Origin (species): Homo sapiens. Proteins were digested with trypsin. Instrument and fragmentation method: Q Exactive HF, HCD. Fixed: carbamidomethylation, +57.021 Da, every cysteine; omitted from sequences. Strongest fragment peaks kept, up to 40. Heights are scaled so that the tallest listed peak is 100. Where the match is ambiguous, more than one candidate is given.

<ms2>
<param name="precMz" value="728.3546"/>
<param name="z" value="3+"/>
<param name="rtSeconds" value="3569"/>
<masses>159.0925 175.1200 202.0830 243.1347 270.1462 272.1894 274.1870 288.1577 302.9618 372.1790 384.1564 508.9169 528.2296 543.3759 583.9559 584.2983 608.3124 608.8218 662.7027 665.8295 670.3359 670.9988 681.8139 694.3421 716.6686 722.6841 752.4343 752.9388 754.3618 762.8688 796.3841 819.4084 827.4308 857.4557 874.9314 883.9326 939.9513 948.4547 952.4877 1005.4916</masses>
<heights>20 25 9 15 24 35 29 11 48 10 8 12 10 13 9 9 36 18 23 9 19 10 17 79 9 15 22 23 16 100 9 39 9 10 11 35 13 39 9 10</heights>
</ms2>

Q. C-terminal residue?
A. Arginine (R).

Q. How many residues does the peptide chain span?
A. It contains 19 residues.

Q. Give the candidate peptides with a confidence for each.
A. SSLEELHGDANWGEDLRVR
How sure: 99%

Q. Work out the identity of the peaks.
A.
ion	m/z
y13^2	762.87
y12^2	694.34
y14^2	819.41
y16^2	948.45
y10^2	608.31
y15^2	883.93
y4^2	272.19
y2	274.19
y1	175.12
b3-H2O	270.15
imm(W)	159.09
y17^3	670.34
y13-NH3^2	754.36
internal-LE	243.13
precursor-NH3^3	722.68
y4	543.38
y16-NH3^2	939.95
y15-H2O^2	874.93
b3	288.16
internal-LEE	372.18
b5-H2O	528.23
y7-NH3	827.43
b7	796.38
y11^2	665.83